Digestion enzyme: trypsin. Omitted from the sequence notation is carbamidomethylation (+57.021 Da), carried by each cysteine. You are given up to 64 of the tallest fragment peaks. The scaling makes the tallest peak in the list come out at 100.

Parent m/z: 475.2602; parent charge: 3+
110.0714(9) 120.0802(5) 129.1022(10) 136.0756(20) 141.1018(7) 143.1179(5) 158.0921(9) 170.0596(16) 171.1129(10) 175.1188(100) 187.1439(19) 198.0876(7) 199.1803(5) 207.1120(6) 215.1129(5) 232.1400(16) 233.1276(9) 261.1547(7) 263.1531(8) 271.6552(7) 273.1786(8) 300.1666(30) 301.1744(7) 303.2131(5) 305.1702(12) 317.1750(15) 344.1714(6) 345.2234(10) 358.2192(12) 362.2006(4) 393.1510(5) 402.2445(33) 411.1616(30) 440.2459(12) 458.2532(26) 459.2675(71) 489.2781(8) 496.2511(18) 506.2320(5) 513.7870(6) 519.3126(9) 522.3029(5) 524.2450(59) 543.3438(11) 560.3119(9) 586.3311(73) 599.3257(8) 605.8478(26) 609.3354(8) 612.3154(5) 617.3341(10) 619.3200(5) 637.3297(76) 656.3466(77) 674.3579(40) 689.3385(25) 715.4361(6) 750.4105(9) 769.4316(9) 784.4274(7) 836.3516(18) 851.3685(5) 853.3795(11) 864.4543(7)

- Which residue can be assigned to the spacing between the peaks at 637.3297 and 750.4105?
  Gap 113.0808: leucine or isoleucine (L/I), residue mass 113.0841.

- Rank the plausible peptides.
  - DGTHIIIGGTGGLGR (confidence 99%)

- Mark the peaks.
  immonium H	110.0714
IG-CO internal	143.1179
y1-NH3	158.0921
IG internal	171.1129
y1	175.1188
y2-NH3	215.1129
y2	232.1400
y6-H2O++	271.6552
y7-H2O++	300.1666
y3	345.2234
b4-H2O	393.1510
y4	402.2445
b4	411.1616
y5	459.2675
a5	496.2511
b5-H2O	506.2320
b5	524.2450
y6	560.3119
y7-H2O	599.3257
a6	609.3354
y7	617.3341
b6-H2O	619.3200
b6	637.3297
y8-H2O	656.3466
y8	674.3579
b7	750.4105
y9-H2O	769.4316
b9	864.4543

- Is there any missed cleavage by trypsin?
  No, none.